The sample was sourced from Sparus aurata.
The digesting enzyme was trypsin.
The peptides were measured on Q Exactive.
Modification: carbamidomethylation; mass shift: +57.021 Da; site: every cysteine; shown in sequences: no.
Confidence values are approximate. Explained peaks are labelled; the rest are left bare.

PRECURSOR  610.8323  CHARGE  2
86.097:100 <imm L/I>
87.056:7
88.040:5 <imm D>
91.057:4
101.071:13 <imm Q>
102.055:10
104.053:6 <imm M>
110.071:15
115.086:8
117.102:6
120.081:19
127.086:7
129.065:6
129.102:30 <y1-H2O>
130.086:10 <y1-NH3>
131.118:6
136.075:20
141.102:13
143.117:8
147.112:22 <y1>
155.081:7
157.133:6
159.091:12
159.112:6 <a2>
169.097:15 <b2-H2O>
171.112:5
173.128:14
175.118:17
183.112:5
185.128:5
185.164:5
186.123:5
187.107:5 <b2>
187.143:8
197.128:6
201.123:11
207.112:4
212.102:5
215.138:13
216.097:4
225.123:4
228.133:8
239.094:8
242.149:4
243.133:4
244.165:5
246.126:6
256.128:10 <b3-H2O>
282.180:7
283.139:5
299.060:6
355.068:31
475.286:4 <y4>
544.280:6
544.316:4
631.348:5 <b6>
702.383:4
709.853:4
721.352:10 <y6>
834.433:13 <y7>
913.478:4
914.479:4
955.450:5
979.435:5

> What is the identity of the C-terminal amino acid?
Residue: lysine (K).

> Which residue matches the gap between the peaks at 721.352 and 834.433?
The gap is 113.081, which matches leucine or isoleucine (L/I), residue mass 113.084.

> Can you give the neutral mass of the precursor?
1219.650 Da; that is (m/z − 1.00728) times 2.

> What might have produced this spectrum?
VSSIIMDQSLK
Est. probability: 0.99
Alternatives: n/a

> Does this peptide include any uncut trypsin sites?
Missed sites: 0.

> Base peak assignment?
m/z 86.097 is due to imm L/I, that is, the immonium ion of leucine or isoleucine.

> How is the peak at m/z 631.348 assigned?
m/z 631.348 is due to b6, that is, the first 6 residues (VSSIIM), charge 1+.